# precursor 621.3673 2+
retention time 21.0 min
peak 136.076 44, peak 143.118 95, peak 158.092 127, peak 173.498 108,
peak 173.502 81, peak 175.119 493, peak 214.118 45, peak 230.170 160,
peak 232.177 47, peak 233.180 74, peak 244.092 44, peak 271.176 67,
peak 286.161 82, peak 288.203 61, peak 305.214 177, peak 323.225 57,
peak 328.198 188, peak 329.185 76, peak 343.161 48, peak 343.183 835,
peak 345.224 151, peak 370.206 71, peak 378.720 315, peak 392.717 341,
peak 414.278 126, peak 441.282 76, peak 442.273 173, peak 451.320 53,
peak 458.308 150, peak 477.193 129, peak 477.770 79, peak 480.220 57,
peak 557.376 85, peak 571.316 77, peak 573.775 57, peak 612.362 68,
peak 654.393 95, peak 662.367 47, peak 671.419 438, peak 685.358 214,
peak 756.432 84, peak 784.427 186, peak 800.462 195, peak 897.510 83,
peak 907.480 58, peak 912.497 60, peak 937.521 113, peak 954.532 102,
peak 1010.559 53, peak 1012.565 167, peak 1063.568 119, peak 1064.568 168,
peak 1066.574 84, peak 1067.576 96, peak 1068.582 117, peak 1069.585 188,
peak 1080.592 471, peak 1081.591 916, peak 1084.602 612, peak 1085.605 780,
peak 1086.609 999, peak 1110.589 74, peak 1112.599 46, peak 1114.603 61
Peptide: (+304.21)-HENVIGIR (confidence 99%)
Elemental formula: C48[13C]7H93N15[15N]2O15
Bond coverage: 7 of 7
Assigned peaks:
peak 136.076 44 = ?, peak 143.118 95 = ?, peak 158.092 127 = y1-NH3, peak 173.498 108 = ?,
peak 173.502 81 = ?, peak 175.119 493 = y1, peak 214.118 45 = ?, peak 230.170 160 = ?,
peak 232.177 47 = ?, peak 233.180 74 = ?, peak 244.092 44 = ?, peak 271.176 67 = y2-NH3,
peak 286.161 82 = ?, peak 288.203 61 = y2, peak 305.214 177 = tag ion, peak 323.225 57 = ?,
peak 328.198 188 = y3-NH3, peak 329.185 76 = ?, peak 343.161 48 = internal ENV, peak 343.183 835 = ?,
peak 345.224 151 = y3, peak 370.206 71 = ?, peak 378.720 315 = ?, peak 392.717 341 = b4(2+),
peak 414.278 126 = a1, peak 441.282 76 = y4-NH3, peak 442.273 173 = b1, peak 451.320 53 = ?,
peak 458.308 150 = y4, peak 477.193 129 = ?, peak 477.770 79 = b6(2+), peak 480.220 57 = ?,
peak 557.376 85 = y5, peak 571.316 77 = b2, peak 573.775 57 = ?, peak 612.362 68 = parent-H2O(2+),
peak 654.393 95 = y6-NH3, peak 662.367 47 = ?, peak 671.419 438 = y6, peak 685.358 214 = b3,
peak 756.432 84 = a4, peak 784.427 186 = b4, peak 800.462 195 = y7, peak 897.510 83 = b5,
peak 907.480 58 = ?, peak 912.497 60 = ?, peak 937.521 113 = ?, peak 954.532 102 = b6,
peak 1010.559 53 = ?, peak 1012.565 167 = ?, peak 1063.568 119 = ?, peak 1064.568 168 = ?,
peak 1066.574 84 = ?, peak 1067.576 96 = ?, peak 1068.582 117 = ?, peak 1069.585 188 = ?,
peak 1080.592 471 = ?, peak 1081.591 916 = ?, peak 1084.602 612 = ?, peak 1085.605 780 = ?,
peak 1086.609 999 = ?, peak 1110.589 74 = ?, peak 1112.599 46 = ?, peak 1114.603 61 = ?

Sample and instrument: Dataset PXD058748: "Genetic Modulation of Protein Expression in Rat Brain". The sample derives from Rattus norvegicus. The sample: material: whole brain. The peptides come from proteins digested with trypsin. Note that the data were acquired on Orbitrap Fusion with HCD fragmentation.